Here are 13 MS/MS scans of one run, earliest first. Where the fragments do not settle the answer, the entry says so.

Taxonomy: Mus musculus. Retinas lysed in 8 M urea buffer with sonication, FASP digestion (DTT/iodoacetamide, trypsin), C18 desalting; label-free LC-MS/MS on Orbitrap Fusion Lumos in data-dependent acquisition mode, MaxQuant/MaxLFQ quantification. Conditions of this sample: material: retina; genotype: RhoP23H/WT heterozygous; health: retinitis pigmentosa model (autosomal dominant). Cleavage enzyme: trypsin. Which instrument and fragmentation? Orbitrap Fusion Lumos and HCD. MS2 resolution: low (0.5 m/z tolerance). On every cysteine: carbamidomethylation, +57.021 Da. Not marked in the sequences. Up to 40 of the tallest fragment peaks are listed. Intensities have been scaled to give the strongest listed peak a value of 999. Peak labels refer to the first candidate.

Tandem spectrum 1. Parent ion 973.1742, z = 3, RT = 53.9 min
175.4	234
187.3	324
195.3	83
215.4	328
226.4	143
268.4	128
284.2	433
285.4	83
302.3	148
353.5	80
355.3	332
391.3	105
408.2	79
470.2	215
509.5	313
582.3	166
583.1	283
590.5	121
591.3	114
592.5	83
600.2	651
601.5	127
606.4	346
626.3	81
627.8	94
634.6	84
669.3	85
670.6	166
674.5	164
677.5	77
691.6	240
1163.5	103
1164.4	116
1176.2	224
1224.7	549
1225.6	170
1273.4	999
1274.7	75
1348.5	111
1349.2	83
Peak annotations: 175.4 y1, 187.3 a2, 215.4 b2, 284.2 b3-H2O or b6^2+, 302.3 b3, 355.3 b4-H2O, 470.2 b5, 582.3 y5-H2O, 583.1 y10^2+, 600.2 y5, 626.3 y11^2+, 1164.4 y10, 1176.2 y22^2+, 1224.7 y23^2+, 1273.4 y24^2+
Rank 1: DVSAPPPVSKPPAPTQPSPQ(+0.98)PQIPCPAR - 0.30 or DVSAPPPVSKPPAPTQPSPQPQ(+0.98)IPCPAR - 0.30 or DVSAPPPVSKPPAPTQ(+0.98)PSPQPQIPCPAR - 0.20
The doubt is over which residue is modified.

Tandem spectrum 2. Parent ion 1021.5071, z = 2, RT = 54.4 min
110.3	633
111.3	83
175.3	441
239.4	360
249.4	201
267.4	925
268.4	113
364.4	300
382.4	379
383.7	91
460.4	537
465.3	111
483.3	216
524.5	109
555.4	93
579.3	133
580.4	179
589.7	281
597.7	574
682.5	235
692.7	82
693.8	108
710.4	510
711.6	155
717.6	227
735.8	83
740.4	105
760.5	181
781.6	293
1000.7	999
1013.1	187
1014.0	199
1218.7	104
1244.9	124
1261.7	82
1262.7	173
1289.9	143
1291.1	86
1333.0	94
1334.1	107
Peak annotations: 175.3 y1, 239.4 a2, 249.4 b2-H2O, 267.4 b2, 364.4 b3-H2O, 382.4 b3, 460.4 y4, 465.3 b4-H2O, 483.3 b4, 579.3 b5-H2O or y10-H2O^2+, 580.4 b5-NH3, 589.7 y5, 597.7 b5, 682.5 a6, 692.7 b6-H2O, 710.4 b6, 711.6 b6 iso1, 760.5 y6, 781.6 b7, 1244.9 y11-NH3, 1261.7 y11, 1333.0 y12
Rank 1: HEDTNLASSTIIK(+43.01)EGIDR - 0.85
Modifications: carbamylation on K13 | Molecular formula: C84H140N26O33 | Explained intensity: 64% | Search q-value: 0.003

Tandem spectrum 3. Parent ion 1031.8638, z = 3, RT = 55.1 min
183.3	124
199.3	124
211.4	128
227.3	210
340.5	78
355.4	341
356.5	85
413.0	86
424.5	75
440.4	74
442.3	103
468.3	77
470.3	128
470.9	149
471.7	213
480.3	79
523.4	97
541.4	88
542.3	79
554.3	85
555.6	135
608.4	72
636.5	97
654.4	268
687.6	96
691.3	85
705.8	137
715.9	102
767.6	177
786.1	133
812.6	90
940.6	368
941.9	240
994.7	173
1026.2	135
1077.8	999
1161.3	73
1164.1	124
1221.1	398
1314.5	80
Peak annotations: 183.3 a2, 211.4 b2, 340.5 b3, 440.4 a4, 468.3 b4, 470.9 y7^2+, 555.6 b5, 636.5 b6-H2O, 654.4 b6, 687.6 y5, 705.8 y12^2+, 767.6 b7, 940.6 y7, 941.9 b17^2+, 1026.2 p-H2O^3+, 1077.8 b20^2+, 1164.1 y20^2+
Rank 1: IPEQSVLLLHACAHN(+0.98)PTGVDPRPEQWK - 0.35 or IPEQSVLLLHACAHNPTGVDPRPEQWK at M+1 - 0.25
Deamidation and a 13C precursor both add about 1 Da.

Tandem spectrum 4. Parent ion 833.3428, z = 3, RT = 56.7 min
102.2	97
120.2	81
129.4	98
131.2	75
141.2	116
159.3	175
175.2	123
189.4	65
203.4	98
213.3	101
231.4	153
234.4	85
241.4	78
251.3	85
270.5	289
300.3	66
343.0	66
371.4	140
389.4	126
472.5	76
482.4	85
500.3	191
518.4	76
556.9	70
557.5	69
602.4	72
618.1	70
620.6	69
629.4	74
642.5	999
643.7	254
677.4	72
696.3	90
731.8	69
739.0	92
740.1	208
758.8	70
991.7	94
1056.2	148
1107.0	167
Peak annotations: 120.2 immonium F, 131.2 a2, 141.2 b2-H2O, 159.3 b2, 175.2 y1, 371.4 b4-H2O, 389.4 b4, 500.3 b5-H2O, 518.4 b5, 556.9 y9^2+, 618.1 y16^3+, 629.4 b6-H2O, 642.5 y5, 643.7 y5 iso1
Rank 1: ASETEEN(+0.98)GSDSFMHSMDPQLER - 0.50 or ASETEENGSDSFMHSMDPQLER at M+1 - 0.20 or ASETEENGSDSFMHSMDPQ(+0.98)LER - 0.10

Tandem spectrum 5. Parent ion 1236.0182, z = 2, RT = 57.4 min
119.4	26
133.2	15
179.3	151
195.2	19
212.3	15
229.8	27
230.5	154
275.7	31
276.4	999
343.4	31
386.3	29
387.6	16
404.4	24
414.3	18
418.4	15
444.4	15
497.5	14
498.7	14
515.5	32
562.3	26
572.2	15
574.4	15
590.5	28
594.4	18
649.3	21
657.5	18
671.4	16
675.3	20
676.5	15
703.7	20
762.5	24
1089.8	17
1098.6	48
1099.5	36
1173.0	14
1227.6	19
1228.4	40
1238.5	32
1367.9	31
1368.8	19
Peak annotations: 179.3 y1, 230.5 b2, 276.4 y2, 343.4 b3, 386.3 y3-H2O, 404.4 y3, 515.5 b5, 562.3 y5, 649.3 y6, 762.5 b7, 1098.6 b21^2+, 1367.9 y12, 1368.8 y12 iso1
Rank 1: TQLGDCSGIGDPTHYGYSTGQPC - 0.99
Modifications: only the fixed ones | Molecular formula: C102H151N29O39S2 | Explained intensity: 74% | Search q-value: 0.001

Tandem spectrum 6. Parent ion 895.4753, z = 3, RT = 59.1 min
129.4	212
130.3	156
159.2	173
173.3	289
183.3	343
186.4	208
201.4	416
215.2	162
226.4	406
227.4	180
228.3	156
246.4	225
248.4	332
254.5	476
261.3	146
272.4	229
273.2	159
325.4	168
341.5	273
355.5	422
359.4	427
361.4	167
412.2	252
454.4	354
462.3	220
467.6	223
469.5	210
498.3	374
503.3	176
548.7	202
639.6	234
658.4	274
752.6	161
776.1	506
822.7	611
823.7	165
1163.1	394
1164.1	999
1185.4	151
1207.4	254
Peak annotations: 129.4 y1-H2O, 173.3 a2, 183.3 b2-H2O, 201.4 b2, 248.4 y2, 272.4 b3, 341.5 b4-H2O, 359.4 b4, 361.4 y3, 412.2 y7^2+, 498.3 y4, 776.1 y20^3+, 822.7 y7, 823.7 y7 iso1, 1163.1 y20^2+
Rank 1: LSASPQEVGKPYLESFQPNLHITK at M+1 - 0.85
Modifications: none | Molecular formula: C122H191N31O37 | Explained intensity: 43%

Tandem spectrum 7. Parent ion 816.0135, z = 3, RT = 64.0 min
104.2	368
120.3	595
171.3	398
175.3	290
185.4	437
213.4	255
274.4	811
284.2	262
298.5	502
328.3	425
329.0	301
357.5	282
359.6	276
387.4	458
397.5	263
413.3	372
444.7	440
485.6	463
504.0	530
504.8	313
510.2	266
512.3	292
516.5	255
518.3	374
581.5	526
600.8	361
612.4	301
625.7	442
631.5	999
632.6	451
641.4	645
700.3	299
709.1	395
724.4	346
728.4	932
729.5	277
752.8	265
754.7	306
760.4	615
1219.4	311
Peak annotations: 104.2 immonium M, 120.3 immonium F, 274.4 y2, 387.4 y3, 510.2 y8^2+, 516.5 y4, 631.5 y5, 632.6 y5 iso1, 760.4 y6
Rank 1: QPDKEFCFMDEEEEDEIRV at M+1 - 0.90
Modifications: only the fixed ones | Molecular formula: C103H153N25O40S2 | Explained intensity: 29% | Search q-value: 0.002

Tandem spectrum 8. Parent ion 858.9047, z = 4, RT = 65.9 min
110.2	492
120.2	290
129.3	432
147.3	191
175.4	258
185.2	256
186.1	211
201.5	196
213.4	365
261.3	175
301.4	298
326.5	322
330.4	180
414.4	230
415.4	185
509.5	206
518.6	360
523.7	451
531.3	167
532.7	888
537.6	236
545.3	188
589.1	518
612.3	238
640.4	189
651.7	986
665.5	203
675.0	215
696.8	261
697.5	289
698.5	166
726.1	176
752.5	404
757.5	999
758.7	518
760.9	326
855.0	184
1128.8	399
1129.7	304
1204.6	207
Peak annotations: 110.2 immonium H, 120.2 immonium F, 175.4 y1, 531.3 y4, 532.7 b9^2+, 589.1 b10^2+, 612.3 b6, 696.8 b12^2+, 757.5 y6, 760.9 b13^2+, 1128.8 y19^2+
Rank 1: EGSSHNWQHITDQIGMFCFTGLKPEQVER at M+1 - 0.80

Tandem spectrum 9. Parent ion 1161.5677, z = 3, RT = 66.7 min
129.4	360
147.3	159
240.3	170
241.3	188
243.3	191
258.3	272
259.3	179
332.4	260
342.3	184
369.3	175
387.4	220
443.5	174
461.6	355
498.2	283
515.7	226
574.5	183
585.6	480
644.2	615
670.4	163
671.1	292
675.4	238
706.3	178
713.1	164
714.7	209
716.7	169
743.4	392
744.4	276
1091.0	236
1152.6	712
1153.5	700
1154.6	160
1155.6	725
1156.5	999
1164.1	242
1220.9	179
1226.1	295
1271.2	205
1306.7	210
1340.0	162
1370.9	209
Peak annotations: 129.4 y1-H2O or b2^2+, 147.3 y1, 240.3 b2-H2O, 241.3 b2-NH3, 258.3 b2, 332.4 y3, 369.3 b3-H2O, 387.4 b3, 461.6 y4, 498.2 b4-NH3, 574.5 y5, 585.6 y16^3+ or y10^2+, 644.2 b5, 670.4 y12^2+, 675.4 y6, 706.3 y13^2+, 743.4 b6, 1152.6 y10-NH3, 1156.5 b10, 1164.1 y21^2+, 1220.9 y22^2+, 1226.1 b22^2+, 1271.2 y23^2+, 1306.7 y24^2+, 1340.0 y12, 1370.9 y25^2+
Rank 1: KEEQEVQATLESEEVDLN(+0.98)AGLHGNWTLENAK - 0.55 or KEEQEVQATLESEEVDLNAGLHGN(+0.98)WTLENAK - 0.15 or KEEQEVQATLESEEVDLNAGLHGNWTLENAK at M+1 - 0.05

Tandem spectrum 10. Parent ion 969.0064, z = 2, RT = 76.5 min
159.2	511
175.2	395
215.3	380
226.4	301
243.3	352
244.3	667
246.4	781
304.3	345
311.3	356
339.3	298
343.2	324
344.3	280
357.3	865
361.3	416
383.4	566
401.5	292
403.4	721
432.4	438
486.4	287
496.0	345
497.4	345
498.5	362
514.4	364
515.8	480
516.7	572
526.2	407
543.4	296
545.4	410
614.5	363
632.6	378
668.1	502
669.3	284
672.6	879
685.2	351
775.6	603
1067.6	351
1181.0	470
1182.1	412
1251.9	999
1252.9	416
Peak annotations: 159.2 immonium W, 175.2 y1, 244.3 b2, 304.3 y2, 339.3 b3-H2O, 357.3 b3, 403.4 y3, 543.4 b4, 672.6 y6
Rank 1: ENLWSSYLTK(+43.01)GVIVER - 0.90
Modifications: carbamylation on K10 | Molecular formula: C87H137N23O27 | Explained intensity: 27% | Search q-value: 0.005

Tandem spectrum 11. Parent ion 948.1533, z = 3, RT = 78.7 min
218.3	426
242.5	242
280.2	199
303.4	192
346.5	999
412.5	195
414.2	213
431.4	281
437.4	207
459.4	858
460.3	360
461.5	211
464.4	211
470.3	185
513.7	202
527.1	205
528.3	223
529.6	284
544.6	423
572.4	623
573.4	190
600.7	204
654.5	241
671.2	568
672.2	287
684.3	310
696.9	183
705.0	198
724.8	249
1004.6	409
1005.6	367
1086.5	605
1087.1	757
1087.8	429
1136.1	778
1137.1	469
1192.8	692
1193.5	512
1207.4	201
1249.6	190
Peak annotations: 218.3 b2, 303.4 y2, 346.5 b3, 431.4 a4, 459.4 b4, 460.3 b4 iso1, 527.1 y8^2+, 529.6 y4, 572.4 b5, 573.4 b5 iso1, 654.5 b6-NH3 or y11^2+, 705.0 y12^2+, 724.8 y19^3+, 1086.5 y19^2+, 1136.1 y20^2+, 1192.8 y21^2+, 1249.6 y22^2+
Rank 1: GCQLLVYPGAFN(+0.98)LTTGPAHWELLQR - 0.55 or GCQLLVYPGAFNLTTGPAHWELLQR at M+1 - 0.05 or GCQLLVYPGAFNLTTGPAHWELLQ(+0.98)R - 0.05

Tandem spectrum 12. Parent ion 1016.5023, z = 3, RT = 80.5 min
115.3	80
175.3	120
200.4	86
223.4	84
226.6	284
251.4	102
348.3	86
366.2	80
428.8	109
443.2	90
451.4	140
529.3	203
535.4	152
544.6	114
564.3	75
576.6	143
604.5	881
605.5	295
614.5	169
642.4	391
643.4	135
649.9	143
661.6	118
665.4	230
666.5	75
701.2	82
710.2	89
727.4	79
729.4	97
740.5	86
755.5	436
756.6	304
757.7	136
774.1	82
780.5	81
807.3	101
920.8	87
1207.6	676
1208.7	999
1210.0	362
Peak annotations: 348.3 b3-H2O, 366.2 b3, 451.4 y3, 529.3 b4, 564.3 y4, 604.5 y10^2+, 642.4 b5, 643.4 b5 iso1, 649.9 b11^2+, 665.4 y5, 666.5 y5 iso1, 727.4 a6, 755.5 b6, 780.5 y6, 807.3 b14^2+, 920.8 b16^2+, 1207.6 y10
Rank 1: HLDYLIQATNETNVNIPQMADTLFER at M+1 - 0.55 or HLDYLIQATNETN(+0.98)VNIPQMADTLFER - 0.15 or HLDYLIQATN(+0.98)ETNVNIPQMADTLFER - 0.05

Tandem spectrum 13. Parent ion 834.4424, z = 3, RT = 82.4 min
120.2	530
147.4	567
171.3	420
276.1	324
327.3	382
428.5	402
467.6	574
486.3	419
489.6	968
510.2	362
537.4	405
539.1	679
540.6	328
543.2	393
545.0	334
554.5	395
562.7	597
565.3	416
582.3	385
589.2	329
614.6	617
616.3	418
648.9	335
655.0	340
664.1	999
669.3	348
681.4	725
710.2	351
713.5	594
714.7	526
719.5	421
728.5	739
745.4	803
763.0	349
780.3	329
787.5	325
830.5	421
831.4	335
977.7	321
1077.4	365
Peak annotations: 120.2 immonium F, 147.4 y1, 276.1 b3, 614.6 b12^2+, 616.3 b6, 664.1 b13^2+, 713.5 b14^2+, 745.4 b7, 763.0 b15^2+, 830.5 y7, 977.7 y8
Rank 1: GMSLNLEPDNVGVVVFGNDK(+43.01)LIK - 0.30 or GMSLNLEPDNVGVVVFGNDKLIK(+43.01) - 0.05
The doubt is over which residue is modified.